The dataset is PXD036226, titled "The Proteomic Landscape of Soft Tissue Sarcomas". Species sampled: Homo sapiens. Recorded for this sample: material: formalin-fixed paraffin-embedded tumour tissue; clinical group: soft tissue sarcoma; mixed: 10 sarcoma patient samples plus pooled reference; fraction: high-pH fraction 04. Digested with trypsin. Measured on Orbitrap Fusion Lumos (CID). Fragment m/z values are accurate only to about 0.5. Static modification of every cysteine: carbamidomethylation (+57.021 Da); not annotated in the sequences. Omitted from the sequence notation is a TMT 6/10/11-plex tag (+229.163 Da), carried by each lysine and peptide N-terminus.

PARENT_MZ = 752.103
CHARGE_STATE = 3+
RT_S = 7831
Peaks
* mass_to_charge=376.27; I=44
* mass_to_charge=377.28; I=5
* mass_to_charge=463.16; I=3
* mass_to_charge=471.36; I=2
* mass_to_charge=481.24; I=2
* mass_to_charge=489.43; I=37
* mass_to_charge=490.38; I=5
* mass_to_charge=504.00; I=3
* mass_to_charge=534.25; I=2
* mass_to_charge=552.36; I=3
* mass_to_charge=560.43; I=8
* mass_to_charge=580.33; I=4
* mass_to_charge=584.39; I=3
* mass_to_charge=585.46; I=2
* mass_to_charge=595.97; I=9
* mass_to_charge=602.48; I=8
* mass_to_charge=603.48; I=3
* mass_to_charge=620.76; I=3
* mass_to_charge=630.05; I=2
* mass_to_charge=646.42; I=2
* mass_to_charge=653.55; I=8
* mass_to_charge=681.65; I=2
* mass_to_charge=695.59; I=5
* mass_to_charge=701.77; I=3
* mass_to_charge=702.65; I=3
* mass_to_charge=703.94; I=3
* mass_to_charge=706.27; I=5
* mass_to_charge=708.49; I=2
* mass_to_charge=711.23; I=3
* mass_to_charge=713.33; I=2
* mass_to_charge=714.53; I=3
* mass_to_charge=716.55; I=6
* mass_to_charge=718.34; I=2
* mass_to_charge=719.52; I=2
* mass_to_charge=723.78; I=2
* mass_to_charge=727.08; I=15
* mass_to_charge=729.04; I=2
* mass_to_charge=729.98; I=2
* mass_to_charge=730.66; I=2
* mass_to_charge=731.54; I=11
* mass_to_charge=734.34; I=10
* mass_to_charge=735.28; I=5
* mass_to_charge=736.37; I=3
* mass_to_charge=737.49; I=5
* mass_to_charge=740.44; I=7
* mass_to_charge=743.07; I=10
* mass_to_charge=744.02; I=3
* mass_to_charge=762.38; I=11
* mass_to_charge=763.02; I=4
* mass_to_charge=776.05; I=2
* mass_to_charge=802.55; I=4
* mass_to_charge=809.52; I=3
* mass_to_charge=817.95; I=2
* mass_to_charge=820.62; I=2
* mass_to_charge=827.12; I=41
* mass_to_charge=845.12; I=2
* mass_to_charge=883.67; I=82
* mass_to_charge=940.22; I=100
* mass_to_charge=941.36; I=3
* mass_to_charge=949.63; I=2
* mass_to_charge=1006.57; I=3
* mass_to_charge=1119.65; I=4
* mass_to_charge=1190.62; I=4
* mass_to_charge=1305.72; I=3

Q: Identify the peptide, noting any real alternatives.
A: FLTSEQALADFAELIK
Confidence: 99%

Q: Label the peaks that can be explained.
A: 376.27 = y1 | 471.36 = y2-H2O | 489.43 = y2 | 595.97 = b9²⁺ | 602.48 = y3 | 603.48 = y3 isotope | 714.53 = y4-NH3 | 727.08 = b11²⁺ | 731.54 = y4 | 762.38 = b12²⁺ | 802.55 = y5 | 827.12 = b13²⁺ | 883.67 = b14²⁺ | 940.22 = b15²⁺ | 949.63 = y6 | 1006.57 = b7 | 1119.65 = b8 | 1190.62 = b9 | 1305.72 = b10